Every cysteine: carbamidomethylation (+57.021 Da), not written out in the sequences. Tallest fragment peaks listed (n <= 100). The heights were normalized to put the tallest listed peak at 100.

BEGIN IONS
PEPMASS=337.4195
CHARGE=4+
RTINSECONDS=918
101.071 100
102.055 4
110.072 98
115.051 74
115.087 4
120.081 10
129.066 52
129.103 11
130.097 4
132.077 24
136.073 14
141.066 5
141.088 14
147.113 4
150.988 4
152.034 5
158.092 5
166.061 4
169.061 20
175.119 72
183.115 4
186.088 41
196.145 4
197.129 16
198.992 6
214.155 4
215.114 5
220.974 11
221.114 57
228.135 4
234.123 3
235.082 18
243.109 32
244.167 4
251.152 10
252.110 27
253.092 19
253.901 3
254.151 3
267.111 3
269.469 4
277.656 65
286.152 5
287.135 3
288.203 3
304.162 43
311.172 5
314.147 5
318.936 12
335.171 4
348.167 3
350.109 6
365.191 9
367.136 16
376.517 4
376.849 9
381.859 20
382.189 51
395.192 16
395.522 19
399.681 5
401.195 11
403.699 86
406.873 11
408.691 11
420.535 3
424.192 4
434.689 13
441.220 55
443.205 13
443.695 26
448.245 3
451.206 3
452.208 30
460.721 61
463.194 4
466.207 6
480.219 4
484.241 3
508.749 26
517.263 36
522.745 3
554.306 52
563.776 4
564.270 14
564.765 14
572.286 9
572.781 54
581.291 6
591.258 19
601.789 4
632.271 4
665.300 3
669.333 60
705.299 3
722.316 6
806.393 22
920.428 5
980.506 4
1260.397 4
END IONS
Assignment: AGGQINHDLHER
Estimated confidence: 0.99
PTMs: none
Monoisotopic mass: 1345.6487 Da
Intensity explained: 70%
Observed mass: 1345.649 Da
Order taken from the database: A1-G2
Peak labels: [(175.119, "y1"), (304.162, "y2"), (441.220, "y3"), (221.114, "y3²⁺"), (554.306, "y4"), (277.656, "y4²⁺"), (669.333, "y5"), (335.171, "y5²⁺"), (806.393, "y6"), (403.699, "y6²⁺"), (269.469, "y6³⁺"), (920.428, "y7"), (460.721, "y7²⁺"), (517.263, "y8²⁺"), (581.291, "y9²⁺"), (406.873, "y10³⁺"), (129.066, "b2"), (186.088, "b3"), (314.147, "b4"), (286.152, "y2-H2O"), (287.135, "y2-NH3"), (424.192, "y3-NH3"), (452.208, "y7-NH3²⁺"), (508.749, "y8-NH3²⁺"), (572.286, "y9-H2O²⁺"), (572.781, "y9-NH3²⁺"), (101.071, "a2"), (158.092, "a3"), (115.051, "internal GG"), (228.135, "internal IN"), (243.109, "internal GGQ"), (251.152, "internal LH"), (252.110, "internal NH"), (253.092, "internal HD"), (267.111, "internal HE"), (365.191, "internal INH"), (367.136, "internal NHD"), (480.219, "internal INHD"), (102.055, "immonium E"), (110.072, "immonium H")]

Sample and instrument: The sample comes from Homo sapiens. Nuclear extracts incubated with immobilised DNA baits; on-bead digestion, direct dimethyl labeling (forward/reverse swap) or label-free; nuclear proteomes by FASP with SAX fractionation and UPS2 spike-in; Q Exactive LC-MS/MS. Peptides were generated by digestion with trypsin. Fragmentation = HCD.